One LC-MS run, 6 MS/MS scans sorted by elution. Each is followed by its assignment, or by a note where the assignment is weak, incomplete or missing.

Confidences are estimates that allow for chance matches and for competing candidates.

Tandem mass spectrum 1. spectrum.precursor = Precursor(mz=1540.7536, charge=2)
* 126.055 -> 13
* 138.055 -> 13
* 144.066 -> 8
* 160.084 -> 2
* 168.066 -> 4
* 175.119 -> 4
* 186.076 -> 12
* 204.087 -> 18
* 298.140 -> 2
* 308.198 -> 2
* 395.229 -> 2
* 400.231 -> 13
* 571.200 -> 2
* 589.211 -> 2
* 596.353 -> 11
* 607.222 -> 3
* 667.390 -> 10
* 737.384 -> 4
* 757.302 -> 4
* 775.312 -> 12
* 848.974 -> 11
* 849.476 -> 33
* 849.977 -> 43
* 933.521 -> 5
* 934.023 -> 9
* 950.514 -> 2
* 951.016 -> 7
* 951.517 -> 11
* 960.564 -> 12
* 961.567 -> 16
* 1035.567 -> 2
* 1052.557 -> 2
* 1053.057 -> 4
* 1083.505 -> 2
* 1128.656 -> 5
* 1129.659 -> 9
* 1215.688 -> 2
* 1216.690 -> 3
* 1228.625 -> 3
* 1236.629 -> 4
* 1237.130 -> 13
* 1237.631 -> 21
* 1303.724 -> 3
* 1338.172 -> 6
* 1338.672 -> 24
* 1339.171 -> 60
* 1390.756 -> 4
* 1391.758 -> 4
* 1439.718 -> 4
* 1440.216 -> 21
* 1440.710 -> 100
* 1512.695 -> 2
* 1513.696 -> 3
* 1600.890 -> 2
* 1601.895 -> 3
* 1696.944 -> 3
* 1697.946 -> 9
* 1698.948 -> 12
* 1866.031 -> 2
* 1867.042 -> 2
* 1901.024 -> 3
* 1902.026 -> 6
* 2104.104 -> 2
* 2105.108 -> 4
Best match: no confident match

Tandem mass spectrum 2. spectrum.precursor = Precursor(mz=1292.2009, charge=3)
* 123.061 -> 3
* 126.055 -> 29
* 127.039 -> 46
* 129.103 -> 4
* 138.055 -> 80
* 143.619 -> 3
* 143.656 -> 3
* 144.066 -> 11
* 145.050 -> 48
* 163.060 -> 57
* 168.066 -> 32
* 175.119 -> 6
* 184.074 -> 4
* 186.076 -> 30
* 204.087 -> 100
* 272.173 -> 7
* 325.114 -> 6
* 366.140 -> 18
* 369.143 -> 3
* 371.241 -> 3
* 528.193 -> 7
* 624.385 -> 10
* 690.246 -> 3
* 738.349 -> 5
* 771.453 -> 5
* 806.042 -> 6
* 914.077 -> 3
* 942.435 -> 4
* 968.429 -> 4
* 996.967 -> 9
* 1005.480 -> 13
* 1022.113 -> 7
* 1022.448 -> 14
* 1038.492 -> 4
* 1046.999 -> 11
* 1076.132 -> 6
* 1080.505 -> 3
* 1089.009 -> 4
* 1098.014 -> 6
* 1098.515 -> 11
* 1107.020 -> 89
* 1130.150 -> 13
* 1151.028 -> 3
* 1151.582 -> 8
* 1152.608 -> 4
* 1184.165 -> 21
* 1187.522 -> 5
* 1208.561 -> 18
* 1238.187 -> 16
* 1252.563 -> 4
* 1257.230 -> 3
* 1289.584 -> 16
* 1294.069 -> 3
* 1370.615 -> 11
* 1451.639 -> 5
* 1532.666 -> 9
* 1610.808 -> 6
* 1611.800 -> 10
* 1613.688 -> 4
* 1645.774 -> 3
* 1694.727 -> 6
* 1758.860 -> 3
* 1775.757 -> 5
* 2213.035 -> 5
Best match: HN[+1864.6342]LSEYDHNEFPGVVPR (prob. 90%)
Peak annotations:
* 123.061 -> 3 "n/a"
* 126.055 -> 29 "n/a"
* 127.039 -> 46 "n/a"
* 129.103 -> 4 "n/a"
* 138.055 -> 80 "HexNAc fragment"
* 143.619 -> 3 "n/a"
* 143.656 -> 3 "n/a"
* 144.066 -> 11 "HexNAc fragment"
* 145.050 -> 48 "n/a"
* 163.060 -> 57 "n/a"
* 168.066 -> 32 "HexNAc-2H2O"
* 175.119 -> 6 "y1"
* 184.074 -> 4 "n/a"
* 186.076 -> 30 "HexNAc-H2O"
* 204.087 -> 100 "HexNAc"
* 272.173 -> 7 "y2"
* 325.114 -> 6 "n/a"
* 366.140 -> 18 "HexHexNAc"
* 369.143 -> 3 "n/a"
* 371.241 -> 3 "y3"
* 528.193 -> 7 "Hex2HexNAc"
* 624.385 -> 10 "y6"
* 690.246 -> 3 "n/a"
* 738.349 -> 5 "Y1^3"
* 771.453 -> 5 "y7"
* 806.042 -> 6 "Y2^3"
* 914.077 -> 3 "Y4^3"
* 942.435 -> 4 "n/a"
* 968.429 -> 4 "n/a"
* 996.967 -> 9 "n/a"
* 1005.480 -> 13 "Y0^2"
* 1022.113 -> 7 "n/a"
* 1022.448 -> 14 "n/a"
* 1038.492 -> 4 "n/a"
* 1046.999 -> 11 "n/a"
* 1076.132 -> 6 "n/a"
* 1080.505 -> 3 "n/a"
* 1089.009 -> 4 "n/a"
* 1098.014 -> 6 "n/a"
* 1098.515 -> 11 "n/a"
* 1107.020 -> 89 "Y1^2"
* 1130.150 -> 13 "n/a"
* 1151.028 -> 3 "n/a"
* 1151.582 -> 8 "n/a"
* 1152.608 -> 4 "n/a"
* 1184.165 -> 21 "n/a"
* 1187.522 -> 5 "n/a"
* 1208.561 -> 18 "Y2^2"
* 1238.187 -> 16 "n/a"
* 1252.563 -> 4 "n/a"
* 1257.230 -> 3 "n/a"
* 1289.584 -> 16 "Y3^2"
* 1294.069 -> 3 "n/a"
* 1370.615 -> 11 "Y4^2"
* 1451.639 -> 5 "Y5^2"
* 1532.666 -> 9 "n/a"
* 1610.808 -> 6 "n/a"
* 1611.800 -> 10 "n/a"
* 1613.688 -> 4 "n/a"
* 1645.774 -> 3 "y14"
* 1694.727 -> 6 "n/a"
* 1758.860 -> 3 "y15"
* 1775.757 -> 5 "n/a"
* 2213.035 -> 5 "Y1"

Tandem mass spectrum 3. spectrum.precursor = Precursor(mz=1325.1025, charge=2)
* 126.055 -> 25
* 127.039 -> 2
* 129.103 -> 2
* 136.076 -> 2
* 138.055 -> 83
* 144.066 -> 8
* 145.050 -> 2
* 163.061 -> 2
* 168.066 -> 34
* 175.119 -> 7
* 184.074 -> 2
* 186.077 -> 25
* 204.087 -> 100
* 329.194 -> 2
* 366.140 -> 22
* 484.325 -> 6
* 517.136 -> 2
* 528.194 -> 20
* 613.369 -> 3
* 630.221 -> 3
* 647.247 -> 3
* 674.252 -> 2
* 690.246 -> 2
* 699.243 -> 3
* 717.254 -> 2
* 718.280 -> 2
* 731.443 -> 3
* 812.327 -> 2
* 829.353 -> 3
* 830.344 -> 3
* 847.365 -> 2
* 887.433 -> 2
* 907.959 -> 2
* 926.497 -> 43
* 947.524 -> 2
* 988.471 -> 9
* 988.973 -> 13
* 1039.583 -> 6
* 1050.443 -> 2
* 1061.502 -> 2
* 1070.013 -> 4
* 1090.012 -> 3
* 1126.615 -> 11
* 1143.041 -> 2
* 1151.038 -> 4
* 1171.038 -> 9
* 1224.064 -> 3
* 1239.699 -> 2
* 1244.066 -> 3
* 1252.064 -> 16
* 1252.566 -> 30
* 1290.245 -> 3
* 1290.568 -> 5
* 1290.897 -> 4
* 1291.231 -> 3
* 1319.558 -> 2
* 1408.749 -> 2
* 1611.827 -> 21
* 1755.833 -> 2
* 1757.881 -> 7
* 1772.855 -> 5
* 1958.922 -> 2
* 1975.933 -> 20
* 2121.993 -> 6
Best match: unassigned

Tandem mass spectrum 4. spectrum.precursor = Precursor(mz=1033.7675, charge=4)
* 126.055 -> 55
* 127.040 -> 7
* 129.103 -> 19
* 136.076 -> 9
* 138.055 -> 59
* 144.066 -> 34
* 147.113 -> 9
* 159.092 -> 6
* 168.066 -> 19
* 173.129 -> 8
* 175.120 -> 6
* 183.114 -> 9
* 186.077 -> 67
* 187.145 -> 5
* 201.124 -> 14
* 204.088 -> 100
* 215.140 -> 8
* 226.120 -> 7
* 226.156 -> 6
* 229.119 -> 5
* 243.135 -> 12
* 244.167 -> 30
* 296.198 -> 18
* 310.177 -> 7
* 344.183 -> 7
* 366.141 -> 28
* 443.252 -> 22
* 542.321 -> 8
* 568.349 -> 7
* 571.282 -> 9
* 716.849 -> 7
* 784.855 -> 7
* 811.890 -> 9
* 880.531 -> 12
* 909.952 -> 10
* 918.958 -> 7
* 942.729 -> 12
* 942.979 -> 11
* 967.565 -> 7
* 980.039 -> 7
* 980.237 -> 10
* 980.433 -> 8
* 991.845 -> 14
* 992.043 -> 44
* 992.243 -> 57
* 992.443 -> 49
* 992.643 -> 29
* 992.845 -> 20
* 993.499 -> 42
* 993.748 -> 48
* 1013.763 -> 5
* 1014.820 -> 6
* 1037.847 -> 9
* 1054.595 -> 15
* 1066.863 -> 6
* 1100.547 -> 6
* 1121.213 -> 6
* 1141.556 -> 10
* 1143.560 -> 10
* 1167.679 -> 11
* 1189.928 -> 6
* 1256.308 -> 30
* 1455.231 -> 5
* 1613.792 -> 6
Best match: unknown

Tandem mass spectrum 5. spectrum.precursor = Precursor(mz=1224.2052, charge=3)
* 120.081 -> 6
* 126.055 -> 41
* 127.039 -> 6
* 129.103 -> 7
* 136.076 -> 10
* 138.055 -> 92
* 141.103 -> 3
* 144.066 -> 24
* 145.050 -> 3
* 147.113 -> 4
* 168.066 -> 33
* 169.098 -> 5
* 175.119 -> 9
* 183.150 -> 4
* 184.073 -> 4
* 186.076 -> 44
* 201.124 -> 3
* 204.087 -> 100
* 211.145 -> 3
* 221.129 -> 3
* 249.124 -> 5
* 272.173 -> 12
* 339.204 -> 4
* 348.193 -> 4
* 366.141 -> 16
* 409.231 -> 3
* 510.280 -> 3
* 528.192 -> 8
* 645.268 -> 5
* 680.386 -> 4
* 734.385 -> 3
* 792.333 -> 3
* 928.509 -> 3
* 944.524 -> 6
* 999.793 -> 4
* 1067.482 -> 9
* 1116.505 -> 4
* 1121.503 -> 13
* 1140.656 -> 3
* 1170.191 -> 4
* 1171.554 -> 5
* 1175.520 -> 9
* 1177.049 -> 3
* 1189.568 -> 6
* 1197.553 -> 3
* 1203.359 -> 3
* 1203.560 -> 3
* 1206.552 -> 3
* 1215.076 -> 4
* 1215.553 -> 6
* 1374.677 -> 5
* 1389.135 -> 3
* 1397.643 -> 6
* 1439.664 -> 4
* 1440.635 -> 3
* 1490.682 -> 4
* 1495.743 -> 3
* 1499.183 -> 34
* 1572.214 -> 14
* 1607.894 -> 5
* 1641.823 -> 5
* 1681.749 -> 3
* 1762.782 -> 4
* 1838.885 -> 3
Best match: GC[+57.0215]GAAEVFQFEC[+57.0215]PAVN[+876.3223]ETFGLTHPR (prob. 90%)
Peak annotations:
* 120.081 -> 6 "imm(F)"
* 126.055 -> 41 "n/a"
* 127.039 -> 6 "n/a"
* 129.103 -> 7 "n/a"
* 136.076 -> 10 "n/a"
* 138.055 -> 92 "HexNAc fragment"
* 141.103 -> 3 "int(PA-CO)"
* 144.066 -> 24 "HexNAc fragment"
* 145.050 -> 3 "n/a"
* 147.113 -> 4 "n/a"
* 168.066 -> 33 "HexNAc-2H2O"
* 169.098 -> 5 "int(PA)"
* 175.119 -> 9 "y1"
* 183.150 -> 4 "n/a"
* 184.073 -> 4 "n/a"
* 186.076 -> 44 "HexNAc-H2O"
* 201.124 -> 3 "n/a"
* 204.087 -> 100 "HexNAc"
* 211.145 -> 3 "n/a"
* 221.129 -> 3 "int(TF-CO)"
* 249.124 -> 5 "int(TF)"
* 272.173 -> 12 "y2"
* 339.204 -> 4 "n/a"
* 348.193 -> 4 "n/a"
* 366.141 -> 16 "HexHexNAc"
* 409.231 -> 3 "y3"
* 510.280 -> 3 "y4"
* 528.192 -> 8 "Hex2HexNAc"
* 645.268 -> 5 "b7"
* 680.386 -> 4 "y6"
* 734.385 -> 3 "n/a"
* 792.333 -> 3 "b8"
* 928.509 -> 3 "y8"
* 944.524 -> 6 "n/a"
* 999.793 -> 4 "Y1^3"
* 1067.482 -> 9 "n/a"
* 1116.505 -> 4 "n/a"
* 1121.503 -> 13 "Y3^3"
* 1140.656 -> 3 "n/a"
* 1170.191 -> 4 "n/a"
* 1171.554 -> 5 "n/a"
* 1175.520 -> 9 "Y4^3"
* 1177.049 -> 3 "n/a"
* 1189.568 -> 6 "y20^2"
* 1197.553 -> 3 "n/a"
* 1203.359 -> 3 "n/a"
* 1203.560 -> 3 "n/a"
* 1206.552 -> 3 "n/a"
* 1215.076 -> 4 "n/a"
* 1215.553 -> 6 "n/a"
* 1374.677 -> 5 "n/a"
* 1389.135 -> 3 "n/a"
* 1397.643 -> 6 "Y0^2"
* 1439.664 -> 4 "n/a"
* 1440.635 -> 3 "n/a"
* 1490.682 -> 4 "n/a"
* 1495.743 -> 3 "n/a"
* 1499.183 -> 34 "Y1^2"
* 1572.214 -> 14 "Y1+Fuc^2"
* 1607.894 -> 5 "n/a"
* 1641.823 -> 5 "n/a"
* 1681.749 -> 3 "Y3^2"
* 1762.782 -> 4 "Y4^2"
* 1838.885 -> 3 "n/a"

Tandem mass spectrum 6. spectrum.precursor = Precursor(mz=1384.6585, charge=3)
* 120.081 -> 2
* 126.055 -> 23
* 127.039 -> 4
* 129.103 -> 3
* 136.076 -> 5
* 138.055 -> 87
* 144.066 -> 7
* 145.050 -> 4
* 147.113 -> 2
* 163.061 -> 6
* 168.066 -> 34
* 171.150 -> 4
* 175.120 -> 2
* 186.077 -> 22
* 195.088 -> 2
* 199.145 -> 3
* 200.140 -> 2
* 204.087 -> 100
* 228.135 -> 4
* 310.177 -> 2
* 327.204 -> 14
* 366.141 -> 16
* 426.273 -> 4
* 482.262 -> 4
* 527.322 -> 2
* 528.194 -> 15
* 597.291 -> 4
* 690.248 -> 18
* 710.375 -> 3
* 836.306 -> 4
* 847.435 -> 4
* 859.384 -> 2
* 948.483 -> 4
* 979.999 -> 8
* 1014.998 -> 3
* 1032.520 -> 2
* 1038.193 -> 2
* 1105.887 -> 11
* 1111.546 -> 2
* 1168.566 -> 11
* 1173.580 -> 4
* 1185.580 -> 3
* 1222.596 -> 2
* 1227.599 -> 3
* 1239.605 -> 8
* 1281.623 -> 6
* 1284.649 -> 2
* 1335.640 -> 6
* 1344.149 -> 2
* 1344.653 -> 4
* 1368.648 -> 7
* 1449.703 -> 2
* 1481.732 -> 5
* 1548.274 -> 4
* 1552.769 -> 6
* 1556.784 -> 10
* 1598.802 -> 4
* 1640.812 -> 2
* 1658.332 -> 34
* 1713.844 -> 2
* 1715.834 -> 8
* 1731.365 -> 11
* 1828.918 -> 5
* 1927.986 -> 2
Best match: VVQVTNDTEQAVIYALEAGYTHIDTAYK carrying about 1038 Da of N-glycan of unsettled composition, taking the precursor as the M+1 isotope peak (prob. 90%)
Peak annotations:
* 120.081 -> 2 "n/a"
* 126.055 -> 23 "n/a"
* 127.039 -> 4 "n/a"
* 129.103 -> 3 "y1-H2O"
* 136.076 -> 5 "imm(Y)"
* 138.055 -> 87 "HexNAc fragment"
* 144.066 -> 7 "HexNAc fragment"
* 145.050 -> 4 "n/a"
* 147.113 -> 2 "y1"
* 163.061 -> 6 "n/a"
* 168.066 -> 34 "HexNAc-2H2O"
* 171.150 -> 4 "a2"
* 175.120 -> 2 "n/a"
* 186.077 -> 22 "HexNAc-H2O"
* 195.088 -> 2 "n/a"
* 199.145 -> 3 "b2"
* 200.140 -> 2 "int(VQ-CO)"
* 204.087 -> 100 "HexNAc"
* 228.135 -> 4 "int(VQ)"
* 310.177 -> 2 "y2"
* 327.204 -> 14 "b3"
* 366.141 -> 16 "HexHexNAc"
* 426.273 -> 4 "b4"
* 482.262 -> 4 "y4"
* 527.322 -> 2 "b5"
* 528.194 -> 15 "Hex2HexNAc"
* 597.291 -> 4 "y5"
* 690.248 -> 18 "n/a"
* 710.375 -> 3 "y6"
* 836.306 -> 4 "n/a"
* 847.435 -> 4 "y7"
* 859.384 -> 2 "n/a"
* 948.483 -> 4 "y8"
* 979.999 -> 8 "n/a"
* 1014.998 -> 3 "n/a"
* 1032.520 -> 2 "n/a"
* 1038.193 -> 2 "Y0^3"
* 1105.887 -> 11 "Y1^3"
* 1111.546 -> 2 "y9"
* 1168.566 -> 11 "y10"
* 1173.580 -> 4 "Y2^3"
* 1185.580 -> 3 "b11"
* 1222.596 -> 2 "n/a"
* 1227.599 -> 3 "y22-H2O^2"
* 1239.605 -> 8 "y11"
* 1281.623 -> 6 "Y4^3"
* 1284.649 -> 2 "b12"
* 1335.640 -> 6 "y24-NH3^2"
* 1344.149 -> 2 "y24^2"
* 1344.653 -> 4 "y24^2 iso1"
* 1368.648 -> 7 "y12"
* 1449.703 -> 2 "n/a"
* 1481.732 -> 5 "y13"
* 1548.274 -> 4 "n/a"
* 1552.769 -> 6 "y14"
* 1556.784 -> 10 "Y0^2"
* 1598.802 -> 4 "n/a"
* 1640.812 -> 2 "n/a"
* 1658.332 -> 34 "Y1^2"
* 1713.844 -> 2 "n/a"
* 1715.834 -> 8 "y15"
* 1731.365 -> 11 "Y1+Fuc^2"
* 1828.918 -> 5 "y16"
* 1927.986 -> 2 "y17"

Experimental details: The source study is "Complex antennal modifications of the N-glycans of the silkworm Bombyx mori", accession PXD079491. Biological source: Bombyx mori. The study characterises the N-glycome and N-glycoproteome of the silkworm Bombyx mori larvae and pupae, including virus-susceptible and virus-resistant strains, and finds glucuronylated and phosphorylcholine-modified glycans. The deposited run is a HILIC-enriched tryptic glycopeptide sample used to identify which proteins carry these glycans. Sample conditions: extract: HILIC glycopeptide enrichment, trypsin in-solution digest. For digestion, trypsin was used. Peptides were fragmented with HCD and the spectra were recorded on Q Exactive HF.